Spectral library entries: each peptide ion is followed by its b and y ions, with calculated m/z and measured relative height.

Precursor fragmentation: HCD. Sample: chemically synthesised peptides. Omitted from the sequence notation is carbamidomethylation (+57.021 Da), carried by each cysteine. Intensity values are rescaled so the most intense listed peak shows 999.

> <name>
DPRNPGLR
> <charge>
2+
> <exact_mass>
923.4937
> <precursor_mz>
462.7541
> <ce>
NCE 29
* mz 405.241; height 999; label y7^2+
* mz 175.119; height 27; label y1
* mz 556.320; height 13; label y5
* mz 442.277; height 9; label y4
* mz 356.714; height 2; label y6^2+
END

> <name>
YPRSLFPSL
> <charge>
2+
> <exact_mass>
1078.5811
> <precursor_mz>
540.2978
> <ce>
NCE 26
* mz 764.409; height 999; label b6
* mz 316.187; height 641; label y3
* mz 431.235; height 156; label b7^2+
* mz 474.751; height 105; label b8^2+
* mz 617.341; height 89; label b5
* mz 948.494; height 86; label b8
* mz 132.102; height 56; label y1
* mz 463.255; height 51; label y4
* mz 219.134; height 40; label y2
* mz 382.708; height 39; label b6^2+
* mz 916.525; height 24; label y8
* mz 458.766; height 17; label y8^2+
* mz 819.472; height 12; label y7
* mz 261.123; height 10; label b2
* mz 504.257; height 4; label b4
* mz 309.174; height 2; label b5^2+
* mz 663.371; height 1; label y6
END

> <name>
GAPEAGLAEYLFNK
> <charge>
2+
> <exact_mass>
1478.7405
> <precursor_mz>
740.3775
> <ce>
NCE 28
* mz 676.348; height 999; label y12^2+
* mz 1054.557; height 136; label y9
* mz 884.451; height 122; label y7
* mz 711.867; height 93; label y13^2+
* mz 667.341; height 93; label b8
* mz 1125.594; height 80; label y10
* mz 147.113; height 74; label y1
* mz 426.198; height 73; label b5
* mz 596.304; height 70; label b7
* mz 408.224; height 52; label y3
* mz 813.414; height 51; label y6
* mz 226.119; height 47; label b3
* mz 355.161; height 43; label b4
* mz 261.156; height 32; label y2
* mz 129.066; height 22; label b2
END